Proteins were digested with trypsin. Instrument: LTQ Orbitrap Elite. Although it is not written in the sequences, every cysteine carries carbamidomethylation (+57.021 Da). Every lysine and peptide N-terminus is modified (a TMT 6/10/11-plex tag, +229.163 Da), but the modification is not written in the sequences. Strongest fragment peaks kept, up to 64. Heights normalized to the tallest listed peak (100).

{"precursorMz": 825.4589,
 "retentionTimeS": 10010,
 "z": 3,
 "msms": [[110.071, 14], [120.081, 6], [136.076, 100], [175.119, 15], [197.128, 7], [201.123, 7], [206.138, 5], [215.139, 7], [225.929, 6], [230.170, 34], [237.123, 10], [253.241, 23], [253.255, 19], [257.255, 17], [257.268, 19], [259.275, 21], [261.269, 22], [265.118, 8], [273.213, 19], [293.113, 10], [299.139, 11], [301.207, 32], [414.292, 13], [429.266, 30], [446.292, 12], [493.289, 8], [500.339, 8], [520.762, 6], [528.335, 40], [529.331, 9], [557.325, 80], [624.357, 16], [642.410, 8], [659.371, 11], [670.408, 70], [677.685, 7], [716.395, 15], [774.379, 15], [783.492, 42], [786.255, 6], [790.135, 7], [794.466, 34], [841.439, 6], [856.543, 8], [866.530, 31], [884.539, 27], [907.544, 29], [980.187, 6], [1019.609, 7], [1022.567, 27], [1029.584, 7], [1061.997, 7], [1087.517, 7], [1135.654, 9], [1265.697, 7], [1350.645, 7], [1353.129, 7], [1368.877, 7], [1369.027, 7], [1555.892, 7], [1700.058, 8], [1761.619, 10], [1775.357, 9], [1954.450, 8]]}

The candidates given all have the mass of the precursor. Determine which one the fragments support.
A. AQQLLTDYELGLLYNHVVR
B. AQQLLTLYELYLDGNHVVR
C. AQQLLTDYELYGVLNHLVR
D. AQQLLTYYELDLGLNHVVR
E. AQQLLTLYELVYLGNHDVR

D, peptide AQQLLTYYELDLGLNHVVR.

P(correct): 0.99
Annotated peaks: 175.119 is y1 | 624.357 is y5 | 794.466 is y7 | 907.544 is y8 | 1022.567 is y9 | 1135.654 is y10 | 301.207 is b1 | 429.266 is b2 | 557.325 is b3 | 670.408 is b4 | 783.492 is b5 | 884.539 is b6 | 493.289 is y4-NH3 | 866.530 is b6-H2O | 1029.584 is b7-H2O | 273.213 is a1 | 529.331 is a3 | 642.410 is a4 | 856.543 is a6 | 197.128 is LT-H2O internal | 215.139 is LT internal | 237.123 is TY-CO internal | 265.118 is TY internal | 293.113 is YE internal | 110.071 is imm(H) | 136.076 is imm(Y) | 230.170 is whole tag